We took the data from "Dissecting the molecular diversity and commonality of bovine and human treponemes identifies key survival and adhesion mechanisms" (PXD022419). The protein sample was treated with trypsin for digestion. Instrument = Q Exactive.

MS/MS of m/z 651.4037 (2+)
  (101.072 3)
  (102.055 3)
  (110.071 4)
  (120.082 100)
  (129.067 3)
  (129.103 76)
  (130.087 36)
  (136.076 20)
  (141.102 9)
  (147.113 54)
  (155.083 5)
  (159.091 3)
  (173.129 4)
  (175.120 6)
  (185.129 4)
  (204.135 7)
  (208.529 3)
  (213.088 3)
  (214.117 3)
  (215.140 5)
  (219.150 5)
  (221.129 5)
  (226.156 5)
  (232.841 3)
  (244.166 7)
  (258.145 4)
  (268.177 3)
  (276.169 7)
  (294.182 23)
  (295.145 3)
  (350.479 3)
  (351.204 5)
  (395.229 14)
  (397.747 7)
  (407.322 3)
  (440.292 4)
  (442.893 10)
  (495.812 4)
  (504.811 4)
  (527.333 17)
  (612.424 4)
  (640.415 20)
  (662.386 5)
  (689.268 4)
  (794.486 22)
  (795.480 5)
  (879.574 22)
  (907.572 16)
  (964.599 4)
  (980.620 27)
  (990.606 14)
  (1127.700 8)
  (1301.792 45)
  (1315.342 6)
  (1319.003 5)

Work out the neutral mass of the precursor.
The expression (m/z − 1.00728) × 2 evaluates to 1300.793 Da.

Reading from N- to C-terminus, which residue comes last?
Lysine, K.

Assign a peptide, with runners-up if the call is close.
KRIEIPGLTFK (0.90) or KRIELPGLTFK (0.10)
Mass alone cannot separate the I and L versions.

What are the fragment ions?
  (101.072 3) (?)
  (102.055 3) (immonium E)
  (110.071 4) (?)
  (120.082 100) (immonium F)
  (129.067 3) (?)
  (129.103 76) (y1-H2O)
  (130.087 36) (y1-NH3)
  (136.076 20) (?)
  (141.102 9) (?)
  (147.113 54) (y1)
  (155.083 5) (PG internal)
  (159.091 3) (?)
  (173.129 4) (?)
  (175.120 6) (?)
  (185.129 4) (?)
  (204.135 7) (?)
  (208.529 3) (?)
  (213.088 3) (?)
  (214.117 3) (?)
  (215.140 5) (LT internal)
  (219.150 5) (?)
  (221.129 5) (?)
  (226.156 5) (?)
  (232.841 3) (?)
  (244.166 7) (?)
  (258.145 4) (?)
  (268.177 3) (b2-NH3)
  (276.169 7) (y2-H2O)
  (294.182 23) (y2)
  (295.145 3) (?)
  (350.479 3) (?)
  (351.204 5) (?)
  (395.229 14) (y3)
  (397.747 7) (b7++)
  (407.322 3) (?)
  (440.292 4) (?)
  (442.893 10) (?)
  (495.812 4) (b9-H2O++)
  (504.811 4) (b9++)
  (527.333 17) (b4)
  (612.424 4) (?)
  (640.415 20) (b5)
  (662.386 5) (y6)
  (689.268 4) (?)
  (794.486 22) (b7)
  (795.480 5) (?)
  (879.574 22) (a8)
  (907.572 16) (b8)
  (964.599 4) (?)
  (980.620 27) (?)
  (990.606 14) (b9-H2O)
  (1127.700 8) (?)
  (1301.792 45) (precursor)
  (1315.342 6) (?)
  (1319.003 5) (?)